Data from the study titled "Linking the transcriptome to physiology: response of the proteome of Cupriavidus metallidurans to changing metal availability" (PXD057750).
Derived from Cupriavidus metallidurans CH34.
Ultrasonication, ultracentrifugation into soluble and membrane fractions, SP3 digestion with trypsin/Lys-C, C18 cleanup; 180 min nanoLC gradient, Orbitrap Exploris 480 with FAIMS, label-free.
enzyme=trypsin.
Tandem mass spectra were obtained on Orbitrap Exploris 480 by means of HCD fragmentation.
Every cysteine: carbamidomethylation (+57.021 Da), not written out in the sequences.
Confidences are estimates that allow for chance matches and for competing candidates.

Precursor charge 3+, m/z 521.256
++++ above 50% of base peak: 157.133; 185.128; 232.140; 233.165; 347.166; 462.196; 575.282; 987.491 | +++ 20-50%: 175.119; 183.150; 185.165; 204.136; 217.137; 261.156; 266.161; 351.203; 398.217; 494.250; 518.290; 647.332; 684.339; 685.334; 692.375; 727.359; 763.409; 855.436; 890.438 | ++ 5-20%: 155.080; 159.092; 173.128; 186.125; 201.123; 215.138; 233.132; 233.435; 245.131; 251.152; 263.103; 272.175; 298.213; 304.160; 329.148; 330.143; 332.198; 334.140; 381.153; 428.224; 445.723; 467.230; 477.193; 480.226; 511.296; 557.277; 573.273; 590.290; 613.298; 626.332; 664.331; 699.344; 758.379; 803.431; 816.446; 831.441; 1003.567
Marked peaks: y1 = 175.119; a2 = 217.137; y2 = 232.140; b2 = 245.131; internal QEA = 329.148; y3-NH3 = 330.143; y3 = 347.166; y8++ = 445.723; y4 = 462.196; y5-H2O = 557.277; b5 = 573.273; y5 = 575.282; y7-NH3 = 758.379; y8 = 890.438; b9 = 987.491
Peptide call: MLQEAVDSLLDN[Deamidated]GR, probability 99%
Mods: deamidation on N12
Elemental formula: C64H108N18O25S
Monoisotopic mass: 1560.7454 Da
Intensity explained: 30%
Bond coverage: 8 of 13
Measured neutral mass: 1560.746 Da
Order taken from the database: M1-L2, Q3-A5, D7-L9